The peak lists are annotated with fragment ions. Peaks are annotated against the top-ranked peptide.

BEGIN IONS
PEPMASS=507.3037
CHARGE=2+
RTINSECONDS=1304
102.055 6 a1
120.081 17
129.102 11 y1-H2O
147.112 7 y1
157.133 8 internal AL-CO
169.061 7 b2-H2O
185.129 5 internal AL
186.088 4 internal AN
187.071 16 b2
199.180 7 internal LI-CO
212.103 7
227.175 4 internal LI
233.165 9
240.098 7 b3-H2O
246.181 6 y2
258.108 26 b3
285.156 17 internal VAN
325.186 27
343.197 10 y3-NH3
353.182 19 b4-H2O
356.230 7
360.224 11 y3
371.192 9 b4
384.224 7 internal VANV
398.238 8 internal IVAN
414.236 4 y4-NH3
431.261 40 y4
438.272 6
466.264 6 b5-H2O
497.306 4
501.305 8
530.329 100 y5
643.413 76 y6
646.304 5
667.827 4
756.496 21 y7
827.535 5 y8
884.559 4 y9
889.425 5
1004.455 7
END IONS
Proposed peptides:
1) EGALIVANVK - 0.99
Monoisotopic mass: 1012.5917 Da | Share of listed intensity explained: 81% | Cleavages seen: 9 of 9 | From protein: Chaperonin GroEL (groEL, B2UKV8) | Protein's organism: Akkermansia muciniphila | Residues whose order the peaks leave open: none

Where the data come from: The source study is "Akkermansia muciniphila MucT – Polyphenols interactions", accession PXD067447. The sample material stems from Akkermansia muciniphila ATCC BAA-835. Recorded for this sample: strain: MucT (ATCC BAA-835); material: cells; medium: basal medium; treatment: vehicle control; time: 21 h. Proteolysis was carried out with trypsin. Peptides were fragmented with HCD and the spectra were recorded on Orbitrap Exploris 480.